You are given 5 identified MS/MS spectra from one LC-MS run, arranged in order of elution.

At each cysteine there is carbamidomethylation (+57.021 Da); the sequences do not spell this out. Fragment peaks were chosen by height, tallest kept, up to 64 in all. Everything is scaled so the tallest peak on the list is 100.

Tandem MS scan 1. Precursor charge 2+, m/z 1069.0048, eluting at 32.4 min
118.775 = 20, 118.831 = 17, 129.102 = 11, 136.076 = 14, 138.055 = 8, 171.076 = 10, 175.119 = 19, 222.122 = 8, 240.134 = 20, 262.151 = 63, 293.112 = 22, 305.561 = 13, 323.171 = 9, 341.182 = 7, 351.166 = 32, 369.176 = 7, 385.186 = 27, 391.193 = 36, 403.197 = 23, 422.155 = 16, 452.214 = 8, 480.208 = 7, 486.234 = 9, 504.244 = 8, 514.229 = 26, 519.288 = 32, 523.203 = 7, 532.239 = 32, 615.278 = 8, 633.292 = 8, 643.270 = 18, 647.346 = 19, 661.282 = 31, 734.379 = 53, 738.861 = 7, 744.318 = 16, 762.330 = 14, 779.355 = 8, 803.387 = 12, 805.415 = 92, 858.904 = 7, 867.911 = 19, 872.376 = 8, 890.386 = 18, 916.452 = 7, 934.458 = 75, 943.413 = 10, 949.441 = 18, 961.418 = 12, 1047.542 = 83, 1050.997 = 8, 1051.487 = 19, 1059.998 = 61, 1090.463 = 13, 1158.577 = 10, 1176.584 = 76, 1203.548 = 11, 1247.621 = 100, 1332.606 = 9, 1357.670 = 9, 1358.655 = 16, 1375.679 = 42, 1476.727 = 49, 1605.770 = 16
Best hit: [-17.0265]-QKYEETQAELEASQKESR (99%)
Theoretical neutral mass: 2135.9971 Da; Species: Mus musculus
Fragment matches:
  1247.621 y11
  805.415 y7
  1047.542 y9
  1176.584 y10
  934.458 y8
  262.151 y2
  1059.998 parent-H2O^2+
  734.379 y6
  1476.727 y13
  1375.679 y12
  391.193 y3
  532.239 b4
  519.288 y4
  661.282 b5
  385.186 b3-H2O
  514.229 b4-H2O
  403.197 b3
  293.112 internal-YE
  240.134 b2
  647.346 y5
  867.911 y15^2+
  175.119 y1
  890.386 b7
  949.441 y16^2+
  643.270 b5-H2O
  422.155 internal-YEE
  1605.770 y14
  1358.655 y12-NH3
  744.318 b6-H2O
  762.330 b6
  136.076 Imm-Y
  1090.463 b9
  803.387 y14^2+
  961.418 b8
  1203.548 b10
  1158.577 y10-H2O
  943.413 b8-H2O
  1357.670 y12-H2O
  504.244 a4
  872.376 b7-H2O
  222.122 b2-H2O
  738.861 y13^2+
  916.452 y8-H2O
  523.203 internal-YEET
  858.904 y15-H2O^2+

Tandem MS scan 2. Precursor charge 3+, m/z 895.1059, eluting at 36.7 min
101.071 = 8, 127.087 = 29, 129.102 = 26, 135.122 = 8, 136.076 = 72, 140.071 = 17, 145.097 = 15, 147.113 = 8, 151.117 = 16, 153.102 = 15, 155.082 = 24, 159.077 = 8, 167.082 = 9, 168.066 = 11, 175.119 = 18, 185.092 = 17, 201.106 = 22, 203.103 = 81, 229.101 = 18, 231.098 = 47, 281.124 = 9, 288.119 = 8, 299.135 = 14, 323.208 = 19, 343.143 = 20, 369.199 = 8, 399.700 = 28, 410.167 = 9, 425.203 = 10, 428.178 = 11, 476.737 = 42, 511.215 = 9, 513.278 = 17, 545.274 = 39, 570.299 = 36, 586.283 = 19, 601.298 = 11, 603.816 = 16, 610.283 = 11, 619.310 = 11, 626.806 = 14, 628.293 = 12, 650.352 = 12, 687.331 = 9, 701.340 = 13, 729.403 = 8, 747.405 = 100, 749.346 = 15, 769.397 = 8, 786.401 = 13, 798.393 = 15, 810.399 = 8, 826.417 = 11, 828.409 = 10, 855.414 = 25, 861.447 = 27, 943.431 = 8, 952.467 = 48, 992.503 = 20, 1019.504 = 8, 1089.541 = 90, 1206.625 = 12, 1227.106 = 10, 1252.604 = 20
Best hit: TEGGTTVTVKDDQVYPMNPPKYDK (90%)
Theoretical neutral mass: 2682.2847 Da; Species: Mus musculus
Fragment matches:
  747.405 y6
  1089.541 b11
  203.103 a2
  136.076 Imm-Y
  231.098 b2
  545.274 b11^2+
  861.447 y7
  129.102 y1-H2O
  201.106 internal-PM-CO
  1252.604 y10
  343.143 internal-PMN
  323.208 internal-PPK
  229.101 internal-PM
  626.806 y10^2+
  628.293 b7-H2O
  650.352 y5
  601.298 internal-PPKYD
  428.178 b5-H2O
  828.409 b9-H2O
  1227.106 y22^2+
  425.203 y3
  101.071 Imm-Q
  147.113 y1
  288.119 b3
  1019.504 y17^2+
  159.077 internal-GT

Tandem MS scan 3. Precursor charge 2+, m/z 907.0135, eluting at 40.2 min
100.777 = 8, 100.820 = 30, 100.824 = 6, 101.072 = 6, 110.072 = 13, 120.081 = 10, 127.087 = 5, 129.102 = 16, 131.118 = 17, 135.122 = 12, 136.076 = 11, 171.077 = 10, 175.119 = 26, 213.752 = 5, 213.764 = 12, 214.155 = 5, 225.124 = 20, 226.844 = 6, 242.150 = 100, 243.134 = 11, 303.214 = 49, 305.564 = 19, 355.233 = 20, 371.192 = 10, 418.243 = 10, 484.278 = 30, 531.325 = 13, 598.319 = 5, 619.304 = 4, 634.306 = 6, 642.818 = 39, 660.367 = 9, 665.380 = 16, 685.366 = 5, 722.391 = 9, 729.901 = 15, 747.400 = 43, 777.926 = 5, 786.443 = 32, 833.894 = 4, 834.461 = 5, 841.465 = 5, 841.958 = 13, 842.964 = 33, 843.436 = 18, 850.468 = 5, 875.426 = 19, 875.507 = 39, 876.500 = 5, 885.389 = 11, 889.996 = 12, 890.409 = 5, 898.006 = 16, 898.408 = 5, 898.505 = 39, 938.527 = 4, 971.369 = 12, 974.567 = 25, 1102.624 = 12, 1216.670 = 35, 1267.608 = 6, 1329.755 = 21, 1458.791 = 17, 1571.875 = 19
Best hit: IQLELNQVKSEIDRK (99%)
Theoretical neutral mass: 1812.0105 Da
Fragment matches:
  242.150 b2
  303.214 y2
  747.400 y6
  898.505 parent-NH3^2+
  1216.670 y10
  786.443 y13^2+
  484.278 b4
  974.567 y8
  1329.755 y11
  225.124 b2-NH3
  355.233 b3
  1571.875 y13
  1458.791 y12
  898.006 parent-H2O^2+
  665.380 y11^2+
  129.102 y1-H2O
  729.901 y12^2+
  841.958 y14-NH3^2+
  531.325 y4
  1102.624 y9
  243.134 internal-LE
  418.243 y3
  371.192 internal-QLE
  660.367 y5
  101.072 Imm-Q
  850.468 y14^2+
  214.155 a2
  841.465 y14-H2O^2+
  777.926 y13-NH3^2+
  938.527 b8

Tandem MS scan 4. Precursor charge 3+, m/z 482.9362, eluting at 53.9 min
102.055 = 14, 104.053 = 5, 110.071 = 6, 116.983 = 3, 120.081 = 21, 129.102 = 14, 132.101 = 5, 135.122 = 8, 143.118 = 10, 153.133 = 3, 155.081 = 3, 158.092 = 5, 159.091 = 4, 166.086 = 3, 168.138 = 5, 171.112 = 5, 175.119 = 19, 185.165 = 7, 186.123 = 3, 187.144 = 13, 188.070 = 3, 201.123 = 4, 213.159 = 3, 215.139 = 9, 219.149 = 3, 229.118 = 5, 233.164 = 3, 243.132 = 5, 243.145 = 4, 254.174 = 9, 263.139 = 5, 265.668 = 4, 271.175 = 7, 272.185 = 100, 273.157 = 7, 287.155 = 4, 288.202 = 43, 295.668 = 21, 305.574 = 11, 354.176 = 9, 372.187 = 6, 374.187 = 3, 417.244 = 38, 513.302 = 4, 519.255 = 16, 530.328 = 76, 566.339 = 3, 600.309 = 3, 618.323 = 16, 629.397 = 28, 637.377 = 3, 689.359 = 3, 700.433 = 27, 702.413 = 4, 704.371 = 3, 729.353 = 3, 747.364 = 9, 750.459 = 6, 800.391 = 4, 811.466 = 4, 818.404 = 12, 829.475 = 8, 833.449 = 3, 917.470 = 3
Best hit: GGKEFVEAVLELR (99%)
Theoretical neutral mass: 1445.7878 Da; Species: Mus musculus
Fragment matches:
  530.328 y4
  288.202 y2
  417.244 y3
  629.397 y5
  700.433 y6
  120.081 Imm-F
  175.119 y1
  519.255 b5
  618.323 b6
  102.055 Imm-E
  818.404 b8
  143.118 internal-AV-CO
  215.139 internal-LE-CO
  747.364 b7
  354.176 b4-H2O
  829.475 y7
  271.175 y2-NH3
  185.165 internal-VL-CO
  372.187 b4
  171.112 internal-AV
  243.132 internal-LE
  229.118 internal-VE
  158.092 y1-NH3
  243.145 b3
  265.668 y4^2+
  811.466 y7-H2O
  201.123 internal-VE-CO
  800.391 b8-H2O
  513.302 y4-NH3
  186.123 internal-GK
  213.159 internal-VL
  729.353 b7-H2O
  600.309 b6-H2O
  917.470 b9
  374.187 b7^2+

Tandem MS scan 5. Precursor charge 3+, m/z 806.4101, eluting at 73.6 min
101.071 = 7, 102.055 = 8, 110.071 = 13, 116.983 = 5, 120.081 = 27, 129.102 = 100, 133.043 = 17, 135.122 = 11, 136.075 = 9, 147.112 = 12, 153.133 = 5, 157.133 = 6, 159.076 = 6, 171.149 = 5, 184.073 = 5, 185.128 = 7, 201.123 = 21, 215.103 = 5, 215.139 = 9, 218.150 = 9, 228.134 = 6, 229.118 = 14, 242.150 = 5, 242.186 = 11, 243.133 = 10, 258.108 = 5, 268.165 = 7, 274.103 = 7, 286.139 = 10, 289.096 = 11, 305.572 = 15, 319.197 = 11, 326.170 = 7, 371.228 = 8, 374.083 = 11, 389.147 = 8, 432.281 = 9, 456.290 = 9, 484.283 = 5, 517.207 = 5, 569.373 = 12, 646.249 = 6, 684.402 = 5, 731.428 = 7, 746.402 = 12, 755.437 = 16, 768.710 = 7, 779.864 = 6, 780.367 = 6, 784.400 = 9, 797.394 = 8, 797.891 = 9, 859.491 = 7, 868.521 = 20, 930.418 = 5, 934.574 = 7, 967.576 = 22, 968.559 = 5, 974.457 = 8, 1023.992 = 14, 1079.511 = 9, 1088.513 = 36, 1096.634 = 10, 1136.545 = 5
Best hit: IKEVTERAEDEEEINAELTAK (90%)
Theoretical neutral mass: 2416.1969 Da
Fragment matches:
  129.102 y1-H2O
  1088.513 y19^2+
  201.123 y2-NH3
  1023.992 y18^2+
  147.112 y1
  746.402 y7
  319.197 y3
  242.186 b2
  1079.511 y19-H2O^2+
  218.150 y2
  432.281 y4
  102.055 Imm-E
  371.228 b3
  974.457 y17^2+
  768.710 y20^3+
  859.491 y8
  780.367 b13^2+ 13C
  779.864 b13^2+

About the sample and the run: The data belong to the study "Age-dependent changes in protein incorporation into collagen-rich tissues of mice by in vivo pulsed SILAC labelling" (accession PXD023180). The sample material stems from Mus musculus. Sample details: treatment: pulsed SILAC heavy lysine diet. Proteins were digested with trypsin. Fragmentation | HCD.